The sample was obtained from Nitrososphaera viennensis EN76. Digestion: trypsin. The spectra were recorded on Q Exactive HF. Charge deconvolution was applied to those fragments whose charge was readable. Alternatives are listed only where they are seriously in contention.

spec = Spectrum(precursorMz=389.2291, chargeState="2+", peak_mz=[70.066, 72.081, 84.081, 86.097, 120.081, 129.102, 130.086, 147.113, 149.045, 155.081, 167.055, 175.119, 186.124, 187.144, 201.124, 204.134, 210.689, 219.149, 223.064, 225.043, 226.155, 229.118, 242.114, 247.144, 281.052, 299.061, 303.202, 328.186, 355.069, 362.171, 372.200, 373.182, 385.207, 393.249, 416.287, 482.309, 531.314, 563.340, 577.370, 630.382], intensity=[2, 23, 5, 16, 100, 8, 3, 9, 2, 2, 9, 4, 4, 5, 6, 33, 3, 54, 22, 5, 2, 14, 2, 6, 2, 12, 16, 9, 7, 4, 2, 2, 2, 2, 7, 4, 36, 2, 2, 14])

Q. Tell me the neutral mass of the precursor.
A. Mass (neutral) 776.444 Da, computed as (m/z − 1.00728) × 2.

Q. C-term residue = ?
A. Lysine (K).

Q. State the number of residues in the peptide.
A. 7 amino acid residues.

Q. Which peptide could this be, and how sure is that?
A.
  FVDLVGK - 99%

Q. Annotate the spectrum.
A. 120.081 [imm. F], 219.149 [a2], 531.314 [y5], 204.134 [y2], 72.081 [imm. V], 303.202 [y3], 86.097 [imm. L/I], 630.382 [y6], 229.118 [internal DL], 147.113 [y1], 328.186 [internal VDL], 129.102 [y1-H2O], 416.287 [y4], 247.144 [b2], 201.124 [internal DL-CO], 84.081 [imm. K-NH3], 186.124 [y2-H2O], 362.171 [b3], 130.086 [y1-NH3], 385.207 [internal DLVG]

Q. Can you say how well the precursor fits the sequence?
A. m/z calculated: 389.2289. Resulting error: +0.5 ppm.

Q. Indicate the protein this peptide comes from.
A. Monovalent cation/proton antiporter-2 family protein (NVIE_018960, A0A060HLQ1), residues 210 to 216.